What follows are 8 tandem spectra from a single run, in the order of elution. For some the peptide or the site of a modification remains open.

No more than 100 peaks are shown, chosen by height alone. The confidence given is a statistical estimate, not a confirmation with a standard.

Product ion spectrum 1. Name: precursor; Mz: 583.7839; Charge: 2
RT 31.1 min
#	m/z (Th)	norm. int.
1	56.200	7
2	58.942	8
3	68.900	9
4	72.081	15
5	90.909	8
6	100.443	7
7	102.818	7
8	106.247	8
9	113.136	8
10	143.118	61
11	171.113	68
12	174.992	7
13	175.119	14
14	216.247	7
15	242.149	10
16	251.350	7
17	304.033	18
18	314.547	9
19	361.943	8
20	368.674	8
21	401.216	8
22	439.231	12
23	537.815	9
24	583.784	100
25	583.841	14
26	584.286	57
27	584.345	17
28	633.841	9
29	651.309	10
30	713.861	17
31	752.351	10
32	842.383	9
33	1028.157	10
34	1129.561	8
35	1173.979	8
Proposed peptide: AVAN[Deamidated]GTYSPER as its M+1 isotope (65%) / AVANGTYSPER as its M+2 isotope (25%)
A deamidated peptide is hard to tell from a heavier isotope of the unmodified one.
Peak assignments (best match): y1 = 175.119; y3 = 401.216; y5 = 651.309; y6 = 752.351; b2 = 171.113; b3 = 242.149; a2 = 143.118; imm V = 72.081

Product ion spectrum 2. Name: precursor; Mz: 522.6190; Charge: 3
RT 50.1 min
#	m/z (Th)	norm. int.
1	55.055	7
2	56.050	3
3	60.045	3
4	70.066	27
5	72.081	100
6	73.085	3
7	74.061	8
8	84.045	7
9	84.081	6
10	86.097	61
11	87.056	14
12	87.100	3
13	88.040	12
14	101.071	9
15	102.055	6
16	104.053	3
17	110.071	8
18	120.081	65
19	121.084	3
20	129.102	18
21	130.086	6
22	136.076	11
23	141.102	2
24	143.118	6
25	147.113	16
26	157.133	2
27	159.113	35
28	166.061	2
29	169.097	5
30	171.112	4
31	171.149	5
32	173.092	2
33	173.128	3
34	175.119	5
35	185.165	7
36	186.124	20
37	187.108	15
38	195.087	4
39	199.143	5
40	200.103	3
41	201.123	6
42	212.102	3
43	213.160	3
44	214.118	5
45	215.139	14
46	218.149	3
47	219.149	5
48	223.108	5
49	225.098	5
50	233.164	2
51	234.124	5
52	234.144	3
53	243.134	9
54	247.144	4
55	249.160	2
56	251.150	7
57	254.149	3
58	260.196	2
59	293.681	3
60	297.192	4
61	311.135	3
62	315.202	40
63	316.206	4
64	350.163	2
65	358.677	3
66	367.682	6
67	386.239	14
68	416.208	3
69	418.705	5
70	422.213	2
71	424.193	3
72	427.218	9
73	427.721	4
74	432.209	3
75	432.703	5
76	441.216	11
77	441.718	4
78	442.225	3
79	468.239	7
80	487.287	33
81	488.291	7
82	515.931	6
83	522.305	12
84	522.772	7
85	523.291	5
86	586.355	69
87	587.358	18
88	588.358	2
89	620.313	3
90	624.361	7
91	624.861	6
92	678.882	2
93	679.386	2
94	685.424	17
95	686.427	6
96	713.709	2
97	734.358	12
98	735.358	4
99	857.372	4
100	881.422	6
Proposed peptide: LHNGPTNFVVTAPAK (99%)
Peak assignments: y1 = 147.113; y1++ = 74.061; y2 = 218.149; y3 = 315.202; y4 = 386.239; y5 = 487.287; y6 = 586.355; y6++ = 293.681; y7 = 685.424; b2 = 251.150; b4 = 422.213; b6 = 620.313; b7 = 734.358; b7++ = 367.682; b8 = 881.422; b8++ = 441.216; y1-H2O = 129.102; y1-NH3 = 130.086; y2-NH3 = 201.123; y3-H2O = 297.192; b7-H2O++ = 358.677; b8-H2O++ = 432.209; b8-NH3++ = 432.703; int AP-CO = 141.102; int AP = 169.097; int VV-CO = 171.149; int TA = 173.092; int VV = 199.143; int FV-CO = 219.149; int FV = 247.144; imm P = 70.066; imm V = 72.081; imm K-NH3 = 84.081; imm L/I = 86.097; imm N = 87.056; imm H = 110.071; imm F = 120.081; imm V M+1 = 73.085; imm L/I M+1 = 87.100; imm F M+1 = 121.084; y3 M+1 = 316.206; b8++ M+1 = 441.718; y5 M+1 = 488.291; y6 M+1 = 587.358; y6 M+2 = 588.358; y7 M+1 = 686.427; b7 M+1 = 735.358

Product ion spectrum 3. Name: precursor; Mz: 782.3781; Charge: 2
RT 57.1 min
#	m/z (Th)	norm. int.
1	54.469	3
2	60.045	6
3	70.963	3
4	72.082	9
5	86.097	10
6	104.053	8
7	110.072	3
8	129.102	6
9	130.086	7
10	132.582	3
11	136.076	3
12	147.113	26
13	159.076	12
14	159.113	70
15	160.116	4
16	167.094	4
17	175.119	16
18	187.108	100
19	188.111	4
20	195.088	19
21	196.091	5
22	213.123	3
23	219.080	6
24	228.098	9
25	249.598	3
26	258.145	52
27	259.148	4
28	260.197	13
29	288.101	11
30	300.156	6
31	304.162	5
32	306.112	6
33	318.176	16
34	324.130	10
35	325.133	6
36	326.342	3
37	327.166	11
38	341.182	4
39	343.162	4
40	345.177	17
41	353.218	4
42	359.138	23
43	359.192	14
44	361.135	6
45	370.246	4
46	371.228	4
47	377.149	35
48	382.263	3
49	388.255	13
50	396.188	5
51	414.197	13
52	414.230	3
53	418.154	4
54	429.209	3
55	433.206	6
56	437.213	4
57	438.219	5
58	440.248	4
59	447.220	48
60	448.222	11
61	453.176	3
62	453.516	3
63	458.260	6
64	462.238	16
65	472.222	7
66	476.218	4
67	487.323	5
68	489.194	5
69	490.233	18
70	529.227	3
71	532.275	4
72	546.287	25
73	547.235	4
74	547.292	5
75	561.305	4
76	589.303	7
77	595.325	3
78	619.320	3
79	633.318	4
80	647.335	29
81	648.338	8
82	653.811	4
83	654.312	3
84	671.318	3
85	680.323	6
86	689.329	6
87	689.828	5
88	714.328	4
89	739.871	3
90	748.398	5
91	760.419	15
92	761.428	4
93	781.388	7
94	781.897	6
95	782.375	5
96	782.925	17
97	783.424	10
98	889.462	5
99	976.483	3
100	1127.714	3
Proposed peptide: SVASSDQELTVE[Methyl]ER (45%) / SVASSDQELTVEE[Methyl]R (45%)
Localization is not certain.
Peak assignments (best match): y1 = 175.119; y2 = 304.162; y3 = 447.220; y4 = 546.287; y5 = 647.335; y6 = 760.419; y7 = 889.462; y11++ = 653.811; y12++ = 689.329; b2 = 187.108; b3 = 258.145; b4 = 345.177; b6 = 547.235; y3-H2O = 429.209; y12-H2O++ = 680.323; b4-H2O = 327.166; b5-H2O = 414.197; b6-H2O = 529.227; a1 = 60.045; a2 = 159.113; prec++ = 782.375; int AS = 159.076; int ASSD = 361.135; int SSDQ = 418.154; imm V = 72.082; imm L/I = 86.097; a2 M+1 = 160.116; b2 M+1 = 188.111; b3 M+1 = 259.148; y3 M+1 = 448.222; y4 M+1 = 547.292; y5 M+1 = 648.338; y11++ M+1 = 654.312; y12++ M+1 = 689.828; y6 M+1 = 761.428

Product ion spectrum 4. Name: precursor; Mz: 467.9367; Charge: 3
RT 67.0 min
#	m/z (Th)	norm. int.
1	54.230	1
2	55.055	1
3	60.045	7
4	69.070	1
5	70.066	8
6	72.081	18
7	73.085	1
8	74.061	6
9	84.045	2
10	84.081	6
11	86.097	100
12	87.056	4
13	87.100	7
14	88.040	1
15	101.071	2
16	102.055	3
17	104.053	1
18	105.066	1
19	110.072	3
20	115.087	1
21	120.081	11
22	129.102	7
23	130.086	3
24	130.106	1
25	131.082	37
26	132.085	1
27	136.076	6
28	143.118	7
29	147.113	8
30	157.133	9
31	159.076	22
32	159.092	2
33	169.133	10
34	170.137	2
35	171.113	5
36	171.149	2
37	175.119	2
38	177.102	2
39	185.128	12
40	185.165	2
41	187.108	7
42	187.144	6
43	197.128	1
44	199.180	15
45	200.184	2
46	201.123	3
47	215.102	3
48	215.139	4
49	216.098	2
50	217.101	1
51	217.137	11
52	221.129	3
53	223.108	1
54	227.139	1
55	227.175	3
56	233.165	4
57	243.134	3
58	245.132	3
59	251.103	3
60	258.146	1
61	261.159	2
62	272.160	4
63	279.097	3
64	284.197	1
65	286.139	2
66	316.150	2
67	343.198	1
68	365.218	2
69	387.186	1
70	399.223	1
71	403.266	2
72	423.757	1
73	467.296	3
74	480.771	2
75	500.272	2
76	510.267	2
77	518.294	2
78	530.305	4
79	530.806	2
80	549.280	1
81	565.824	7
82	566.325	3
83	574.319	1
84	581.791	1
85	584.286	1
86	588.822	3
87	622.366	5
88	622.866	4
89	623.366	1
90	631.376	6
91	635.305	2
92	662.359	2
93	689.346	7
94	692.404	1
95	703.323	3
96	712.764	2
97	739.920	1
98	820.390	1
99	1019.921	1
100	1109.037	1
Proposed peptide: SALAVDTILN[Deamidated]QKK (98%)
Peak assignments: y1 = 147.113; y1++ = 74.061; y3 = 403.266; y4 = 518.294; y5 = 631.376; y8++ = 480.771; y9++ = 530.305; y10++ = 565.824; y11++ = 622.366; b2 = 159.076; b3 = 272.160; b4 = 343.198; y1-H2O = 129.102; y1-NH3 = 130.086; a1 = 60.045; a2 = 131.082; int AV-CO = 143.118; int AL-CO = 157.133; int AV = 171.113; int AL = 185.128; int VD-CO = 187.108; int TI-CO = 187.144; int TI-H2O = 197.128; int IL-CO = 199.180; int VD = 215.102; int TI = 215.139; int IL = 227.175; int LAV = 284.197; int AVD = 286.139; int VDT = 316.150; int AVDT = 387.186; int LAVD = 399.223; imm V = 72.081; imm Q-NH3 = 84.045; imm K-NH3 = 84.081; imm L/I = 86.097; imm D = 88.040; imm Q = 101.071; imm V M+1 = 73.085; imm L/I M+1 = 87.100; y1-H2O M+1 = 130.106; a2 M+1 = 132.085; int IL-CO M+1 = 200.184; y9++ M+1 = 530.806; y10++ M+1 = 566.325; y11++ M+1 = 622.866; y11++ M+2 = 623.366

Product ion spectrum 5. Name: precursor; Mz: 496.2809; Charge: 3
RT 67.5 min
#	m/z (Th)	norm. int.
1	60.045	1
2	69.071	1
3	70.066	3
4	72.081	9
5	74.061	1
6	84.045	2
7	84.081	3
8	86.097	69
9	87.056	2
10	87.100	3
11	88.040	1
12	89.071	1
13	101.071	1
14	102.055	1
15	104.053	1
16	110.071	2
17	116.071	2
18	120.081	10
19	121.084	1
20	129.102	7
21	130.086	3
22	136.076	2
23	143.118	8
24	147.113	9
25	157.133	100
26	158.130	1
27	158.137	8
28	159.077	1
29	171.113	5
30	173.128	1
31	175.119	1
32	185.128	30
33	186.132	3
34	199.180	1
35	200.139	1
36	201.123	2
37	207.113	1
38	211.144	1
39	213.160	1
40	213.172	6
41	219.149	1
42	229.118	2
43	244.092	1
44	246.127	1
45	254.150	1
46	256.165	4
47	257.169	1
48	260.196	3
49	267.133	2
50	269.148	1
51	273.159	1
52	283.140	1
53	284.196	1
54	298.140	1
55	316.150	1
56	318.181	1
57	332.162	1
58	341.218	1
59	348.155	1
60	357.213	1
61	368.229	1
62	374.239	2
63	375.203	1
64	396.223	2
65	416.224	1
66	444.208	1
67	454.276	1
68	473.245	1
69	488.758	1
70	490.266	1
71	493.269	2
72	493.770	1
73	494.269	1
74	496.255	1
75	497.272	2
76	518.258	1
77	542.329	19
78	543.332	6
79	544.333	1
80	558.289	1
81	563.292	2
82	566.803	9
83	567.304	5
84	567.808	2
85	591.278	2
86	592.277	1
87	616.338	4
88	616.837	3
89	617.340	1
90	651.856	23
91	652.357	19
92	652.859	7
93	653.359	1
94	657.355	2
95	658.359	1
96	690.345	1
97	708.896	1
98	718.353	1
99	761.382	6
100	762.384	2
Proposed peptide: AIAVFGE[Methyl]KDPANIK (85%)
Peak assignments: y1 = 147.113; y1++ = 74.061; y2 = 260.196; y3 = 374.239; y5 = 542.329; y6 = 657.355; y9++ = 493.269; y10++ = 566.803; y11++ = 616.338; y12++ = 651.856; b2 = 185.128; b3 = 256.165; y1-H2O = 129.102; y1-NH3 = 130.086; y3-NH3 = 357.213; y10-NH3++ = 558.289; a2 = 157.133; int AV-CO = 143.118; int AV = 171.113; int PAN = 283.140; int IAV = 284.196; int AVF = 318.181; int FGE[Methyl] = 348.155; int AVFG = 375.203; int PANI = 396.223; int GE[Methyl]KD = 444.208; imm P = 70.066; imm V = 72.081; imm K-NH3 = 84.081; imm L/I = 86.097; imm N = 87.056; imm D = 88.040; imm F = 120.081; imm L/I M+1 = 87.100; imm F M+1 = 121.084; a2 M+1 = 158.137; b2 M+1 = 186.132; b3 M+1 = 257.169; y9++ M+1 = 493.770; y9++ M+2 = 494.269; y5 M+1 = 543.332; y5 M+2 = 544.333; y10++ M+1 = 567.304; y10++ M+2 = 567.808; y11++ M+1 = 616.837; y11++ M+2 = 617.340; y12++ M+1 = 652.357; y12++ M+2 = 652.859; y12++ M+3 = 653.359; y6 M+1 = 658.359

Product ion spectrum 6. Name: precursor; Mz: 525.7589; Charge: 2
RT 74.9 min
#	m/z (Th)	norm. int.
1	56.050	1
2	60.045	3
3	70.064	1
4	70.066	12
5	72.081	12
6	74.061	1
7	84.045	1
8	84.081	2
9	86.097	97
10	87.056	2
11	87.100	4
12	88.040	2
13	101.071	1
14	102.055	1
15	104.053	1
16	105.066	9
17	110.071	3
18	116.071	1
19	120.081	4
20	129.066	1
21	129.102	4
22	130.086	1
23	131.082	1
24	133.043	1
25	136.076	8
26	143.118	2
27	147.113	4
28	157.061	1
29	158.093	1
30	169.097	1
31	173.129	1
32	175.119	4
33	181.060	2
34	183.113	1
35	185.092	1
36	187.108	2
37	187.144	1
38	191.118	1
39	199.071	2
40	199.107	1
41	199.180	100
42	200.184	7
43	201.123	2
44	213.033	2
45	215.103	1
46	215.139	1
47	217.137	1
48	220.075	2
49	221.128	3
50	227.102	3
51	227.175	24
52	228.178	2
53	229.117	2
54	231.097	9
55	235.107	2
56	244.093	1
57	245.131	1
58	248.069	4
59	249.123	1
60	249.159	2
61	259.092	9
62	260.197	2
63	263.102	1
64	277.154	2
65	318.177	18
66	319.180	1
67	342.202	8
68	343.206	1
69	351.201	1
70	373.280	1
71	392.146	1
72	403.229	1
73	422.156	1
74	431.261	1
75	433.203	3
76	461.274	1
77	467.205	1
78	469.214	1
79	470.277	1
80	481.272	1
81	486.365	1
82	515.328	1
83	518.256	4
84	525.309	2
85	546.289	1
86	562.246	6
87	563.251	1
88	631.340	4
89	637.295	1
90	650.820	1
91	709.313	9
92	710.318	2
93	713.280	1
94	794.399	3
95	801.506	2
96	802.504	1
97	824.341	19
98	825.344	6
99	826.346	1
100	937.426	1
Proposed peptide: LIDFEDE[Methyl]R (90%)
Peak assignments: y1 = 175.119; y2 = 318.177; y3 = 433.203; y4 = 562.246; y5 = 709.313; y6 = 824.341; y7 = 937.426; y7++ = 469.214; b2 = 227.175; b3 = 342.202; y1-NH3 = 158.093; a2 = 199.180; int ID-CO = 201.123; int ID = 229.117; int DE[Methyl]-CO = 231.097; int DF-CO = 235.107; int DE[Methyl] = 259.092; int DF = 263.102; int DFE = 392.146; imm E-H2O = 84.045; imm L/I = 86.097; imm D = 88.040; imm E = 102.055; imm F = 120.081; imm L/I M+1 = 87.100; a2 M+1 = 200.184; b2 M+1 = 228.178; y2 M+1 = 319.180; b3 M+1 = 343.206; y4 M+1 = 563.251; y5 M+1 = 710.318; y6 M+1 = 825.344; y6 M+2 = 826.346

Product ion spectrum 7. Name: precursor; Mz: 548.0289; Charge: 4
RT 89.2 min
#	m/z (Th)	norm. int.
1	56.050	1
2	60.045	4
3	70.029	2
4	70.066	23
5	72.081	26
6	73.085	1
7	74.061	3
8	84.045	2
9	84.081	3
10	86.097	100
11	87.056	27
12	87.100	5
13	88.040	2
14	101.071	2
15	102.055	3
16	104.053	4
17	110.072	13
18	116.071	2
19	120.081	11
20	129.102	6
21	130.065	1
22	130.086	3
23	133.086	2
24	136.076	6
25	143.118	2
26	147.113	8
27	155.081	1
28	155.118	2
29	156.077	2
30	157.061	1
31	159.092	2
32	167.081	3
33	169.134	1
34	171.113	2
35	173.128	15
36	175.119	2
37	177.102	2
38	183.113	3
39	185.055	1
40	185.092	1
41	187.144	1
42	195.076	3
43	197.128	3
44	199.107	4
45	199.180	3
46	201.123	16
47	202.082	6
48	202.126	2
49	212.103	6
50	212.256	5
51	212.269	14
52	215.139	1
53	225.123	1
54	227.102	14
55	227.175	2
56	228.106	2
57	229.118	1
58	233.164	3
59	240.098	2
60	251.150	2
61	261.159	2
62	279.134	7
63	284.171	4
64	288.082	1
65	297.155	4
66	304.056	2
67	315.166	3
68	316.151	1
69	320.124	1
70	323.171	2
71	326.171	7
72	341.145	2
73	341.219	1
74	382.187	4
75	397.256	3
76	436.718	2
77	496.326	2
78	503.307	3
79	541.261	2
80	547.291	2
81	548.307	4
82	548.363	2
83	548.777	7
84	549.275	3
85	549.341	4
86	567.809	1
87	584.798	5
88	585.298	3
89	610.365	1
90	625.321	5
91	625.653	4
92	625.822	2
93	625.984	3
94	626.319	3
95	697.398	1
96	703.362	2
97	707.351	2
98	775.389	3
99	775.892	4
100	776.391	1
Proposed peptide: LSNPEVPFHPGWMSNVLHK (99%)
Peak assignments: y1 = 147.113; y1++ = 74.061; y2 = 284.171; y3 = 397.256; y4 = 496.326; y5 = 610.365; y6 = 697.398; y10++ = 584.798; y13++ = 775.389; b2 = 201.123; b3 = 315.166; b5 = 541.261; y1-H2O = 129.102; y1-NH3 = 130.086; b2-H2O = 183.113; b3-H2O = 297.155; a2 = 173.128; int PG = 155.081; int VP-CO = 169.134; int VP = 197.128; int PE-CO = 199.107; int SN = 202.082; int NP = 212.103; int PE = 227.102; int EV = 229.118; int LH = 251.150; int PEV = 326.171; int NPE = 341.145; int PFH = 382.187; int PEVPFH = 707.351; imm S = 60.045; imm P = 70.066; imm V = 72.081; imm E-H2O = 84.045; imm K-NH3 = 84.081; imm L/I = 86.097; imm N = 87.056; imm E = 102.055; imm M = 104.053; imm H = 110.072; imm F = 120.081; imm W = 159.092; imm V M+1 = 73.085; imm L/I M+1 = 87.100; b2 M+1 = 202.126; int PE M+1 = 228.106; y10++ M+1 = 585.298; y13++ M+1 = 775.892; y13++ M+2 = 776.391

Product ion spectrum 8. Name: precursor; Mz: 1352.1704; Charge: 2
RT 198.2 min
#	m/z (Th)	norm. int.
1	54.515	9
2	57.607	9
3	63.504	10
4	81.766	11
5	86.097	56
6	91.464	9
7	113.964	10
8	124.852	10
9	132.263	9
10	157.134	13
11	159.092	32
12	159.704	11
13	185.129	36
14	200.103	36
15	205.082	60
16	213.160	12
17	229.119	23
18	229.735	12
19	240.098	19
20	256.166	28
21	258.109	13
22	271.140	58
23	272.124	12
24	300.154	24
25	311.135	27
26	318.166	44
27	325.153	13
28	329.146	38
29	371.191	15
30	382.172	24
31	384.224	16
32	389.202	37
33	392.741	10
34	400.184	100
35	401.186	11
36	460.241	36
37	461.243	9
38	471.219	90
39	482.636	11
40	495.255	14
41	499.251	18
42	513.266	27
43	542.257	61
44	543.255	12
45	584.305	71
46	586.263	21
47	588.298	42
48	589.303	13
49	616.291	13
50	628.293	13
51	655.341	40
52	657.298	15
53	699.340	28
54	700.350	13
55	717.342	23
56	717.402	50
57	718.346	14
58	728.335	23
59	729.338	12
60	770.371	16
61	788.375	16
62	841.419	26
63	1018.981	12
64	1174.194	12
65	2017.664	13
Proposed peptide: VLGSNGSGTMSDVIAGVLWAAEQAAIDA (90%)
Peak assignments: y2 = 205.082; y3 = 318.166; y4 = 389.202; y5 = 460.241; y6 = 588.298; y7 = 717.342; y8 = 788.375; b2 = 213.160; y3-H2O = 300.154; y4-H2O = 371.191; y8-H2O = 770.371; int AAI = 256.166; int QAA = 271.140; int AAE = 272.124; int AEQ-H2O = 311.135; int AEQ = 329.146; int QAAI = 384.224; int AAEQ = 400.184; imm L/I = 86.097; imm W = 159.092; int AAEQ M+1 = 401.186; y5 M+1 = 461.243; y6 M+1 = 589.303; y7 M+1 = 718.346

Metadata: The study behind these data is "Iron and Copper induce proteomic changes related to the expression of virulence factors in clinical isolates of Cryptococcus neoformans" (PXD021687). In terms of species, the sample is from Cryptococcus neoformans VNI. Recorded for this sample: strain: clinical isolate 2807 (VNI); material: cytoplasmic protein extract of yeast cells; medium: minimal medium. Enzyme: trypsin. MS/MS acquired on Q Exactive HF.